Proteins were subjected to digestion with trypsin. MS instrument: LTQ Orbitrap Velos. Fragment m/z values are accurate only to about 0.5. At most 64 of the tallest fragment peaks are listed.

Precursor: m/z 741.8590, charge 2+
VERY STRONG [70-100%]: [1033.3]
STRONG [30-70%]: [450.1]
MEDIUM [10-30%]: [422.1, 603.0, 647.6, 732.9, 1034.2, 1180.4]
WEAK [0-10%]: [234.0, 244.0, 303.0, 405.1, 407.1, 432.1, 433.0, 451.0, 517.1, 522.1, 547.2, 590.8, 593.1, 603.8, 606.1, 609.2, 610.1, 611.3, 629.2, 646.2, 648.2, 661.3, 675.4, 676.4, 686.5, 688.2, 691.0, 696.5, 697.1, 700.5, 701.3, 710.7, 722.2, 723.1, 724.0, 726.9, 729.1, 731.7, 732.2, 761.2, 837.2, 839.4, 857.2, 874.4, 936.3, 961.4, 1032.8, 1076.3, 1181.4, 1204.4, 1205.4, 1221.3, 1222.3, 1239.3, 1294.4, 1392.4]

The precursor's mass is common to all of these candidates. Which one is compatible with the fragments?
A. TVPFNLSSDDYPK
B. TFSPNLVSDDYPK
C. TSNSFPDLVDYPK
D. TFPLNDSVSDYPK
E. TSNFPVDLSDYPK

E; TSNFPVDLSDYPK. Matched b and y ion counts: 9 for A, 11 for B, 13 for C, 10 for D and 23 for E.

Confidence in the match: 99%
Labelled peaks:
mz,ion
244.0,y2
303.0,b3
407.1,y3
422.1,a4
432.1,b4-H2O
450.1,b4
451.0,b4+i
522.1,y4
590.8,y10^2
609.2,y5
646.2,b6
647.6,y11^2
722.2,y6
732.9,parent-H2O^2
761.2,b7
837.2,y7
857.2,b8-NH3
874.4,b8
936.3,y8
1033.3,y9
1034.2,y9+i
1076.3,b10
1180.4,y10
1181.4,y10+i
1221.3,b11-H2O
1239.3,b11
1294.4,y11